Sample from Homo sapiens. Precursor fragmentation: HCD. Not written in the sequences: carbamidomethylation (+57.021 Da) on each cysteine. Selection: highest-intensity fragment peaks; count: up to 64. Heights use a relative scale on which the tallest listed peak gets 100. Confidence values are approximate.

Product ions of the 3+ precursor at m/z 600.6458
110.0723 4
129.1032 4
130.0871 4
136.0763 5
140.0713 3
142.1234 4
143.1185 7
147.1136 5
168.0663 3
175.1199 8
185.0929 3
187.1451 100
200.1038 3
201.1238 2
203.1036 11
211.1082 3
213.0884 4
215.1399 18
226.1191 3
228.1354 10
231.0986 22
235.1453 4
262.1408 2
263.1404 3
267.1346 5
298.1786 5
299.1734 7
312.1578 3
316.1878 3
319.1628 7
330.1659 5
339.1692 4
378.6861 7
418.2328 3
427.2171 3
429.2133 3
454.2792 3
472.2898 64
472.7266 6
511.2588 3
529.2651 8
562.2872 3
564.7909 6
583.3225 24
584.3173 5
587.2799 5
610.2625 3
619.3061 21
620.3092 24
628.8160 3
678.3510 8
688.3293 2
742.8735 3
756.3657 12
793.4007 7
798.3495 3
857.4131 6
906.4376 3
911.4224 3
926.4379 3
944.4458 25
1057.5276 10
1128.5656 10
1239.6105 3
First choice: TLTEVQAISTHGGSVGDK
ID confidence: firm
Theoretical neutral mass: 1798.9061 Da | Explained intensity: 69% | Bonds covered: 15 of 17 | From protein: Asialoglycoprotein receptor 2 (ASGR2, P07307) | Residues: 107-124 | Measured neutral mass: 1798.916 Da
Peak assignments: 110.0723 = imm. H, 129.1032 = y1-H2O+, 130.0871 = y1-NH3+, 147.1136 = y1+, 187.1451 = a2+, 200.1038 = QA internal, 201.1238 = IS internal, 203.1036 = TE-CO internal, 213.0884 = TE-H2O internal, 215.1399 = b2+, 228.1354 = VQ internal, 231.0986 = TE internal, 262.1408 = y2+, 298.1786 = b3-H2O+, 299.1734 = VQA internal, 312.1578 = TEV-H2O internal, 316.1878 = b3+, 319.1628 = y3+, 330.1659 = TEV internal, 378.6861 = y8++, 418.2328 = y4+, 427.2171 = b4-H2O+, 429.2133 = y9++, 472.7266 = y10++, 529.2651 = y11++, 562.2872 = y6+, 564.7909 = y12++, 619.3061 = y7+, 620.3092 = y13-NH3++, 628.8160 = y13++, 678.3510 = y14++, 742.8735 = y15++, 756.3657 = y8+, 793.4007 = y16++, 857.4131 = y9+, 926.4379 = y10-H2O+, 944.4458 = y10+, 1057.5276 = y11+, 1128.5656 = y12+, 1239.6105 = y13-NH3+